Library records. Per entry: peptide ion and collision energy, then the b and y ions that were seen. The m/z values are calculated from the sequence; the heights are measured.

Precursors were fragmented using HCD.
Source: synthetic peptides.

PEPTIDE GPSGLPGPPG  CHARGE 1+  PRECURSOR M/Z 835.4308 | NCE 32
    155.081/0.140 b2
    173.092/0.080 y2
    242.114/0.030 b3
    270.145/1.000 y3
    299.135/0.030 b4
    327.166/0.160 y4
    412.219/0.060 b5
    424.219/0.920 y5
    509.272/0.030 b6
    537.303/0.030 y6
    566.293/0.050 b7
    663.346/0.020 b8

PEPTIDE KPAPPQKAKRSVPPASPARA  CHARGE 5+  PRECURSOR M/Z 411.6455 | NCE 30
    207.627/0.340 y4²⁺
    226.155/0.040 b2
    246.156/0.060 y2
    251.143/0.040 y5²⁺
    297.192/0.080 b3
    317.193/0.260 y3
    394.245/0.050 b4
    414.246/1.000 y4
    430.266/0.080 b12³⁺
    462.617/0.190 b13³⁺
    494.968/0.080 b14³⁺
    501.278/0.210 y5
    518.647/0.080 b15³⁺
    572.315/0.050 y6
    619.356/0.020 b6
    644.896/0.020 b12²⁺
    693.422/0.010 b13²⁺
    777.467/0.030 b15²⁺

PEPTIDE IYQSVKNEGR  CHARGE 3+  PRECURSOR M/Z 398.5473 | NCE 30
    175.119/0.080 y1
    181.095/0.300 y3²⁺
    232.140/0.280 y2
    277.155/0.060 b2
    302.164/0.190 y5²⁺
    351.698/0.050 y6²⁺
    361.183/0.110 y3
    395.214/0.250 y7²⁺
    459.244/0.320 y8²⁺
    475.226/0.480 y4
    540.775/0.750 y9²⁺
    603.321/0.570 y5
    702.389/0.310 y6
    789.421/1.000 y7

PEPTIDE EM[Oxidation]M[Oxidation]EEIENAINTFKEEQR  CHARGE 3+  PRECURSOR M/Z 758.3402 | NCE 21
    277.085/0.164 b2
    303.178/0.055 y2
    345.182/0.014 y5²⁺
    418.717/0.027 y6²⁺
    424.121/0.014 b3
    469.241/0.041 y7²⁺
    526.262/0.137 y8²⁺
    553.163/0.027 b4
    561.263/0.027 y4
    582.804/0.082 y9²⁺
    618.323/0.110 y10²⁺
    675.344/0.274 y11²⁺
    682.206/0.014 b5
    689.358/0.014 y5
    739.865/1.000 y12²⁺
    796.407/0.794 y13²⁺
    860.929/0.479 y14²⁺
    925.450/0.288 y15²⁺
    998.968/0.233 y16²⁺
    1051.517/0.027 y8

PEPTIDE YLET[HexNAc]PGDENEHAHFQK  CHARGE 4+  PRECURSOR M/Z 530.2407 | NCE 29
    147.113/0.020 y1
    275.171/0.020 y2
    277.155/0.260 b2
    406.197/0.070 b3
    422.240/0.050 y3
    470.213/0.060 y12³⁺
    559.299/0.040 y4
    570.265/0.040 y9²⁺
    630.336/0.040 y5
    656.289/0.070 y11²⁺
    704.816/1.000 y12²⁺
    767.395/0.050 y6
    896.437/0.010 y7
    1139.523/0.010 y9

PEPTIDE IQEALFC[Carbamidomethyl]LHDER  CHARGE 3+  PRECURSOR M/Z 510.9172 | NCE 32
    175.119/0.160 y1
    242.150/0.380 b2
    278.627/0.090 y4²⁺
    304.162/1.000 y2
    335.169/0.020 y5²⁺
    371.193/0.080 b3
    415.185/0.270 y6²⁺
    419.188/0.290 y3
    442.230/0.050 b4
    488.719/0.830 y7²⁺
    545.261/0.390 y8²⁺
    556.247/0.630 y4
    580.779/0.320 y9²⁺
    645.301/0.320 y10²⁺
    669.331/0.550 y5
    709.330/0.050 y11²⁺
    829.362/0.920 y6
    976.431/0.910 y7
    1089.515/0.200 y8
    1160.552/0.130 y9
    1289.594/0.010 y10

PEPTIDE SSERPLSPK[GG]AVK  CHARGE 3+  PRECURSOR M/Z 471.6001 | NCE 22
    147.113/0.080 y1
    175.071/0.200 b2
    230.611/0.010 b4²⁺
    246.181/0.050 y2
    279.138/0.050 b5²⁺
    317.218/0.050 y3
    328.708/0.660 y5²⁺
    335.680/0.110 b6²⁺
    372.224/0.140 y6²⁺
    379.196/0.390 b7²⁺
    427.722/0.010 b8²⁺
    460.215/0.050 b4
    477.293/0.020 y8²⁺
    548.791/0.040 b9²⁺
    555.343/0.130 y9²⁺
    559.356/0.060 y4
    584.309/0.050 b10²⁺
    619.864/1.000 y10²⁺
    633.844/0.070 b11²⁺
    656.409/0.460 y5
    663.380/0.420 y11²⁺
    670.352/0.160 b6
    743.441/0.090 y6
    757.384/0.270 b7

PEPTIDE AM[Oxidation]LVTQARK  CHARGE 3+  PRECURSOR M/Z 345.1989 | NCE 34
    147.113/0.730 y1
    219.080/0.170 b2
    302.182/0.120 y5²⁺
    303.214/0.060 y2
    332.164/0.090 b3
    351.716/0.070 y6²⁺
    374.251/0.290 y3
    408.259/0.030 y7²⁺
    431.232/0.040 b4
    502.310/0.320 y4
    603.357/1.000 y5
    702.426/0.380 y6
    815.510/0.040 y7

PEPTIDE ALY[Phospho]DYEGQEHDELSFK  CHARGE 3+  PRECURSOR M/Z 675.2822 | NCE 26
    147.113/0.090 y1
    185.128/0.180 b2
    294.181/0.050 y2
    381.213/0.060 y3
    428.158/0.070 b3
    438.217/0.030 y7²⁺
    494.297/0.020 y4
    543.185/0.060 b4
    595.278/0.150 y10²⁺
    659.799/0.110 y11²⁺
    706.248/0.010 b5
    738.367/0.020 y6
    741.331/0.160 y12²⁺
    798.844/0.200 y13²⁺
    875.426/0.080 y7
    920.359/1.000 y14²⁺
    976.901/0.020 y15²⁺
    1004.468/0.050 y8
    1189.548/0.060 y10

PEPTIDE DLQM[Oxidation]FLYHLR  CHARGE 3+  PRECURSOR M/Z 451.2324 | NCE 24
    175.119/0.091 y1
    213.135/0.030 y3²⁺
    229.118/0.424 b2
    288.203/0.151 y2
    294.666/0.091 y4²⁺
    351.208/0.121 y5²⁺
    357.177/0.061 b3
    424.742/0.303 y6²⁺
    425.262/0.455 y3
    498.260/0.909 y7²⁺
    504.212/0.061 b4
    562.289/1.000 y8²⁺
    588.325/0.576 y4
    651.281/0.030 b5
    701.409/0.182 y5
    848.478/0.273 y6